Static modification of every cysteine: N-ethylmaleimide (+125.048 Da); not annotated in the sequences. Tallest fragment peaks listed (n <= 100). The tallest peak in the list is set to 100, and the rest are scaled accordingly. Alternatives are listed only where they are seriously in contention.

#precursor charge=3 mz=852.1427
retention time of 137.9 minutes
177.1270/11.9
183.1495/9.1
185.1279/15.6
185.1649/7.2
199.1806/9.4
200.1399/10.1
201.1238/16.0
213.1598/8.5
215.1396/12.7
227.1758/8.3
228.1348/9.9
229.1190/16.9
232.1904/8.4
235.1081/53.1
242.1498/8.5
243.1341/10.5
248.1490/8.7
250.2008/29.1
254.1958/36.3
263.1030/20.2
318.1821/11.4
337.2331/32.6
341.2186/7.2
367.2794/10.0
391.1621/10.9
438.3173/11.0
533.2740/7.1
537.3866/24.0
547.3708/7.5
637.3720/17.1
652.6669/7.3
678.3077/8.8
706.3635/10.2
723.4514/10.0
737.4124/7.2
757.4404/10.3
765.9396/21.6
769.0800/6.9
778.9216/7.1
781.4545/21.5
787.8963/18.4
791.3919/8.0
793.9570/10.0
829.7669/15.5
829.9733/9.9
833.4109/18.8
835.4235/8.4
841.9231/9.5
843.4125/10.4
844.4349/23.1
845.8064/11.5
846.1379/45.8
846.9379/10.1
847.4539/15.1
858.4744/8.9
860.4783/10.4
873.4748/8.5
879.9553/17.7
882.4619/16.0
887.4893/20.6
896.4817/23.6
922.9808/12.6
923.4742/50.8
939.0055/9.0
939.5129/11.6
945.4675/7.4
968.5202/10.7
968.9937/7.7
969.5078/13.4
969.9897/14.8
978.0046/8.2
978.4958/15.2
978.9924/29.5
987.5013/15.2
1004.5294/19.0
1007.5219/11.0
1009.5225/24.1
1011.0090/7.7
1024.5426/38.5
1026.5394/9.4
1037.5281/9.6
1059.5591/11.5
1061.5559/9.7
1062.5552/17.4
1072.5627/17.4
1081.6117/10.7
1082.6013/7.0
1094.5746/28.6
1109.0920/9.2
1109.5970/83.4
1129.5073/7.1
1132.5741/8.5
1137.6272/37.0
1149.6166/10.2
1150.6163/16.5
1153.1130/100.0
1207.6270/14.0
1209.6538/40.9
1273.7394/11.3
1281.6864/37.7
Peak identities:
* 254.20 = y2 +VK(+8.01)
* 367.28 = y3 +I
* 438.32 = y4 +A
* 537.39 = y5 +V
* 781.45 = y7 +ED
* 896.48 = y8 +D
* 1024.54 = y9 +Q
* 1137.63 = y10 +L
* 1273.74 = y11 +K(+8.01)
* 637.37 = y11++
* 737.41 = y13++ +AE
* 793.96 = y14++ +L
* 858.47 = y15++ +E
* 1004.53 = y17++ +YE
* 1109.60 = y19++ +PI
* 1153.11 = y20++ +S
* 769.08 = y20+++
* 1209.65 = y21++ +L
* 250.20 = b2 +K(+8.01)L
* 337.23 = b3 +S
* 547.37 = b5 +PI
* 968.52 = b8 +YEE
* 1081.61 = b9 +L
* 1281.69 = b11 +AE
* 765.94 = b13++ +K(+8.01)L
* 829.97 = b14++ +Q
* 887.49 = b15++ +D
* 1009.52 = b17++ +ED
* 1094.57 = b19++ +VA
* 1007.52 = y9-NH3
* 232.19 = b2-H2O
* 846.14 = precursor-H2O+++
* 185.13 = int. LA
* 185.16 = int. IV-CO
* 201.12 = int. LS
* 213.16 = int. IV
* 215.14 = int. EL-CO
* 242.15 = int. LQ
* 243.13 = int. EL
Candidate peptides:
* K(+8.01)LSPIYEELAEK(+8.01)LQDEDVAIVK(+8.01), 99%
Modifications: a heavy SILAC label on K1, a heavy SILAC label on K12 and a heavy SILAC label on K22; Molecular formula: C96[13C]18H188N20[15N]6O38; Calculated mass: 2553.4004 Da; Precursor error: +2.3 ppm; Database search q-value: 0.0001; Species: Drosophila melanogaster; Observed mass: 2553.406 Da; Residues whose order the peaks leave open: P4-I5, Y6-E7, A10-E11, E16-D17, V21-K22

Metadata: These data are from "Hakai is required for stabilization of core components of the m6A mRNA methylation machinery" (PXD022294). The sample originates from Drosophila melanogaster. Sample conditions: strain: S2R+; material: cells; silac mix: Hakai knockdown (heavy) vs lacZ control knockdown (light), forward. Digestion enzyme: trypsin. How were the spectra acquired? On Q Exactive Plus, using HCD.